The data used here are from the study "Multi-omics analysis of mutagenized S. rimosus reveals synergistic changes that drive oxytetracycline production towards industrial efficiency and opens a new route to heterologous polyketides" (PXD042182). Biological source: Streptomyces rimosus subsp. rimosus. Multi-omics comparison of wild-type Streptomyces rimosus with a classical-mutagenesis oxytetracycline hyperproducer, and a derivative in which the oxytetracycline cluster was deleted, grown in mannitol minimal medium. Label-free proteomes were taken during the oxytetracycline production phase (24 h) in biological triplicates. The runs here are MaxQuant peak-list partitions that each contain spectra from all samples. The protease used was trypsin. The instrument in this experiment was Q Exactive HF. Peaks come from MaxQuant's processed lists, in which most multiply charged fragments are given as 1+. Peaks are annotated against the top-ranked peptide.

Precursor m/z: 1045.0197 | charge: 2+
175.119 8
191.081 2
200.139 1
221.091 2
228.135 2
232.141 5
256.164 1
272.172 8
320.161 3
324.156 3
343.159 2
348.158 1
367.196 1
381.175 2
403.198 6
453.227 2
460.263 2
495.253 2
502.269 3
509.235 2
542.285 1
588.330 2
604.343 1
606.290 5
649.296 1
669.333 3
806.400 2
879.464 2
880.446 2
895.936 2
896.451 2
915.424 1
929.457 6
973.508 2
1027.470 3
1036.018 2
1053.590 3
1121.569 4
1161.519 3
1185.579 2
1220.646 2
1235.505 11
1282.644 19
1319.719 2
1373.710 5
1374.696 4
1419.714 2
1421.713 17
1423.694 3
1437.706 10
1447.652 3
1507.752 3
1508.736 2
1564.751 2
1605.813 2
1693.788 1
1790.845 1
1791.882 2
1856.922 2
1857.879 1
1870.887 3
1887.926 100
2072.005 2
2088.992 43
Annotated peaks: y1 +R 175.119 | y3 +WV 460.263 | y8 973.508 | y10 +PD 1185.579 | y11 +P 1282.644 | y13 +PQ 1507.752 | y14 +G 1564.751 | y15 +E 1693.788 | y16 +P 1790.845 | y16++ 895.936 | y17 +P 1887.926 | b8 806.400 | y17-NH3 1870.887 | precursor-NH3++ 1036.018 | int(ALA) 256.164 | int(PPE) 324.156 | int(PPEG) 381.175 | int(PEGPQ) 509.235 | int(PPEGPQ) 606.290
Matches:
  VTPPEGPQPPDEALAEWVR at M+1: 70%
  something else: 30%
Measured neutral mass: 2088.025 Da (M+1 peak)